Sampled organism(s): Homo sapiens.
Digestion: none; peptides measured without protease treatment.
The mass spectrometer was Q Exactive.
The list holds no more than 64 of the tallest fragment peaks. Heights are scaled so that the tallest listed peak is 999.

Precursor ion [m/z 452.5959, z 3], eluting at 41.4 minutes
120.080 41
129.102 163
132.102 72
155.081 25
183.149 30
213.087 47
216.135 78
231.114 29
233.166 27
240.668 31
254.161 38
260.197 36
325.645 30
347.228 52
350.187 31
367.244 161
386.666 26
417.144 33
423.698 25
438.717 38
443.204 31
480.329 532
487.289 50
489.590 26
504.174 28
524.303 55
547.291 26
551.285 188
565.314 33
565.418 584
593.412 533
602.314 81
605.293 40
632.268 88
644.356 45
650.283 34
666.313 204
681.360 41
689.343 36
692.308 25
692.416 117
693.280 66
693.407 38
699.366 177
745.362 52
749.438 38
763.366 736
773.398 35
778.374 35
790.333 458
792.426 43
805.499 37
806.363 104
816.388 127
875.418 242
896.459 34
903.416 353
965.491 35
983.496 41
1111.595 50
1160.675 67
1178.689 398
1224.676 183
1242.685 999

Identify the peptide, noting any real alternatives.
1. IPRLLPDGM[+15.9949]SKL | 99%

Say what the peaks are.
y1 132.102
a2 183.149
PD internal 213.087
SK internal 216.135
b4++ 240.668
PR internal 254.161
y2 260.197
y3 347.228
b3 367.244
PDGM[+15.9949] internal 417.144
b4 480.329
y5-CH4SO 487.289
PDGM[+15.9949]S internal 504.174
y5 551.285
a5 565.418
b5 593.412
y6-CH4SO 602.314
PDGM[+15.9949]SK internal 632.268
y6 666.313
y7-CH4SO 699.366
y7 763.366
b7 805.499
b11-CH4SO 1160.675
y11-CH4SO 1178.689
b11 1224.676
y11 1242.685